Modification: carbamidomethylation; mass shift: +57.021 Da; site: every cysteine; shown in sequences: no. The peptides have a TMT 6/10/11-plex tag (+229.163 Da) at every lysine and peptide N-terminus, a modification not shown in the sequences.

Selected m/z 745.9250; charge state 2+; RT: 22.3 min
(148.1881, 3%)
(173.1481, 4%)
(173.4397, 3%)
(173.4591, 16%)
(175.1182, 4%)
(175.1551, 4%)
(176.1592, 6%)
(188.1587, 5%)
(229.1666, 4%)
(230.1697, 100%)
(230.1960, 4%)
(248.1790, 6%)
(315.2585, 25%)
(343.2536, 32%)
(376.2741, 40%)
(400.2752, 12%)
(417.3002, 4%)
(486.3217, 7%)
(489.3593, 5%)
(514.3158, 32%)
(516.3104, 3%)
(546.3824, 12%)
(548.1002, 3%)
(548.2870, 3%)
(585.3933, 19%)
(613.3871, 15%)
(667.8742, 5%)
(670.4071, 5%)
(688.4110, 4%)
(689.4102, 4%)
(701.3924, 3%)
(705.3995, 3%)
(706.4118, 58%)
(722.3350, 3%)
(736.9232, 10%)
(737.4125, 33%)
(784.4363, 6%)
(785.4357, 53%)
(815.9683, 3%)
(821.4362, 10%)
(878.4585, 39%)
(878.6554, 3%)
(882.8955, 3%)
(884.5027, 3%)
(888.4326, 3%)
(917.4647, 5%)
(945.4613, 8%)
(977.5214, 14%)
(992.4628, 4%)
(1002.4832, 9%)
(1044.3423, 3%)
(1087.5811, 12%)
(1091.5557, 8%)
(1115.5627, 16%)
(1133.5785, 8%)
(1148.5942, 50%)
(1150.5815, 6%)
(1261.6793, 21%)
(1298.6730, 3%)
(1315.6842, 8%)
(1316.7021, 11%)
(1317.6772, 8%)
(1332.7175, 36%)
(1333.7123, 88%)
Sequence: IGNVGDCGLK, very strong
Mods: only the fixed ones
Formula: C58[13C]8H113N15[15N]2O19S
Theoretical neutral mass: 1489.8328 Da
Share of listed intensity explained: 67%
Bonds covered: 9 of 9
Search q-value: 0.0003
Measured neutral mass: 1489.835 Da
Residues the ladder does not order: none
Matched peaks:
376.2741,y1+ +K
489.3593,y2+ +L
546.3824,y3+ +G
706.4118,y4+ +C
821.4362,y5+ +D
878.4585,y6+ +G
977.5214,y7+ +V
1091.5557,y8+ +N
1148.5942,y9+ +G
343.2536,b1+ +I
400.2752,b2+ +G
514.3158,b3+ +N
613.3871,b4+ +V
670.4071,b5+ +G
785.4357,b6+ +D
945.4613,b7+ +C
1002.4832,b8+ +G
1115.5627,b9+ +L
315.2585,a1+
486.3217,a3+
585.3933,a4+
917.4647,a7+
1087.5811,a9+
736.9232,p-H2O++
737.4125,p-NH3++
230.1697,whole tag

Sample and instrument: The origin of the sample is Arabidopsis thaliana. The sample: material: seedling. Cleaved with trypsin. The instrument in this experiment was Q Exactive; ions were fragmented by HCD.